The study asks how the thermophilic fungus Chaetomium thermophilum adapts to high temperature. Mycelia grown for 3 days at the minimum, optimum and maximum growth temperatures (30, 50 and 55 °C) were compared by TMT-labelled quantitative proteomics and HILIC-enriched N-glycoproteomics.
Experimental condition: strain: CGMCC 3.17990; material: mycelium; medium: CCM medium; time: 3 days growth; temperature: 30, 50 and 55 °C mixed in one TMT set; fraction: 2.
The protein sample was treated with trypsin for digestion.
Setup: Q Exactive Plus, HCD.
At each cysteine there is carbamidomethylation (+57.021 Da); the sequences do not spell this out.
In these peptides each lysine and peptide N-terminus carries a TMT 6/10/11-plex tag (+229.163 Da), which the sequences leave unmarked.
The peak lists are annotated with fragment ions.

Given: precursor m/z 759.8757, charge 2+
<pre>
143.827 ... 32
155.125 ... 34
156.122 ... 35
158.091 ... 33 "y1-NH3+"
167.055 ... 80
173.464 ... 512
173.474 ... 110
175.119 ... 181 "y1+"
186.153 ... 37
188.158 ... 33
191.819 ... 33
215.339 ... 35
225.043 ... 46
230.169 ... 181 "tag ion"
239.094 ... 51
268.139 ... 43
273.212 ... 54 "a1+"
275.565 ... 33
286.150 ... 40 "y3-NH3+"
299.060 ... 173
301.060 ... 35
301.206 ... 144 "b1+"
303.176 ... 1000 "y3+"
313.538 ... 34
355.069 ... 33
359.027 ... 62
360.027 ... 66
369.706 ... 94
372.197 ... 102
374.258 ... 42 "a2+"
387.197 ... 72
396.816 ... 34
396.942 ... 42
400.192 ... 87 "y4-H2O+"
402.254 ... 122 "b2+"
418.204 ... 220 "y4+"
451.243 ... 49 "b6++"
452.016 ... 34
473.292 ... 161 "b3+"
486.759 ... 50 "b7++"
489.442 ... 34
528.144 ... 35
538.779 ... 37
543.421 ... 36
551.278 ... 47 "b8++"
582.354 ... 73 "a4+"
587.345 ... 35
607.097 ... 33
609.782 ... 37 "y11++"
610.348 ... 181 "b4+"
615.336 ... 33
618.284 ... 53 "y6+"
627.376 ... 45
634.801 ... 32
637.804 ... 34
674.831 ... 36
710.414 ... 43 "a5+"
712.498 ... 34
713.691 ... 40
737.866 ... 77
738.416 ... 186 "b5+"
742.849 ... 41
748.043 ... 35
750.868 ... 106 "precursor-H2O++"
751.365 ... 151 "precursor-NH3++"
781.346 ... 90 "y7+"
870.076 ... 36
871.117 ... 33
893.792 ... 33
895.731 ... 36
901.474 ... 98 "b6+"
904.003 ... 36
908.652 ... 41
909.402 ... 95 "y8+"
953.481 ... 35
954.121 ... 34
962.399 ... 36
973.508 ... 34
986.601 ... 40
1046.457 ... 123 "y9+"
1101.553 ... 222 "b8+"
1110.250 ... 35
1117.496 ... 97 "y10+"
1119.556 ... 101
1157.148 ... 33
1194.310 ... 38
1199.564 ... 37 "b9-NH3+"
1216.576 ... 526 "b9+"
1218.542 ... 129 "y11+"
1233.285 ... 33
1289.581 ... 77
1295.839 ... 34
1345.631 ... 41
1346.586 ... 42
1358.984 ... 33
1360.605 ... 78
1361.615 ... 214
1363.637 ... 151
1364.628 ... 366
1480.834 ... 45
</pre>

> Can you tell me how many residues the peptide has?
The peptide is 12 residues long.

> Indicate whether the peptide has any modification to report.
Yes. Reportable: deamidation on N9.

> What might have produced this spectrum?
1. ATAHQYAEN(deam)GAR - high

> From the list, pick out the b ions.
b1, b2, b3, b4, b5, b6, b7, b8 and b9.

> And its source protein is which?
Uncharacterized protein (CTHT_0001660, G0RZ45, Chaetomium thermophilum), residues 53 to 64.